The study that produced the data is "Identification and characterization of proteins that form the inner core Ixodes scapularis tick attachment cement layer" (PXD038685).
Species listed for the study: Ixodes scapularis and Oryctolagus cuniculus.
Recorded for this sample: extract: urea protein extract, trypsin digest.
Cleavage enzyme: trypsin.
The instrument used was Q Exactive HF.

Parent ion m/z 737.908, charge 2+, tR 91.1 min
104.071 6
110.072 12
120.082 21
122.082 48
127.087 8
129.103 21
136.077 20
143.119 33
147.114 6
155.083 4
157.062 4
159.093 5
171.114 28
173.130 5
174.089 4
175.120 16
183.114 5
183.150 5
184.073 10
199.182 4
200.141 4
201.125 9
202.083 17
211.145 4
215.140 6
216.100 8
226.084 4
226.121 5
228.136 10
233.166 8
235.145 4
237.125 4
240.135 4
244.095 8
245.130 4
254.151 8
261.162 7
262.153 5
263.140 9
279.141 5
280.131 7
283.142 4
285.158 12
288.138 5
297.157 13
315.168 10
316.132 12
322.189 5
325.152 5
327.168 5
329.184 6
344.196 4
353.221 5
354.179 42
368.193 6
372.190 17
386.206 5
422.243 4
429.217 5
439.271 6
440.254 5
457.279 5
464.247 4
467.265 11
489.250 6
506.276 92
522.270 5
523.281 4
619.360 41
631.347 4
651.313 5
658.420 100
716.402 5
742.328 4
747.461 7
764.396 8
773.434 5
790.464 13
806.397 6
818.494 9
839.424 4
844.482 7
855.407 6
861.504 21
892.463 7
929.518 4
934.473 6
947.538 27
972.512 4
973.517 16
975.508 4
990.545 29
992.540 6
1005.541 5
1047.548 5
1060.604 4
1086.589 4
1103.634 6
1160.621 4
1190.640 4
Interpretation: AVNSIEAK[Carbamyl]LPFSR
Match confidence: very likely, 90%
Elemental formula: C65H107N19O20
Calculated mass: 1473.7940 Da
Share of listed intensity explained: 47%
Bond coverage: 10 of 12
From protein: Arginine kinase (A0A4D5RY41)
Location: 249-261
Peak annotations: 120.082 [Imm-F]; 143.119 [a2]; 171.114 [b2]; 173.130 [internal SI-CO]; 174.089 [internal NS-CO]; 175.120 [y1]; 183.114 [internal SI-H2O]; 183.150 [internal LP-CO]; 184.073 [internal NS-H2O]; 201.125 [internal SI]; 202.083 [internal NS]; 211.145 [internal LP]; 245.130 [internal PF]; 262.153 [y2]; 285.158 [b3]; 297.157 [internal NSI-H2O]; 315.168 [internal NSI]; 344.196 [a4]; 354.179 [b4-H2O]; 372.190 [b4]; 467.265 [b5-H2O]; 489.250 [y4-NH3]; 506.276 [y4]; 619.360 [y5]; 773.434 [y6-NH3]; 790.464 [y6]; 839.424 [b8-NH3]; 861.504 [y7]; 973.517 [y8-NH3]; 990.545 [y8]; 1103.634 [y9]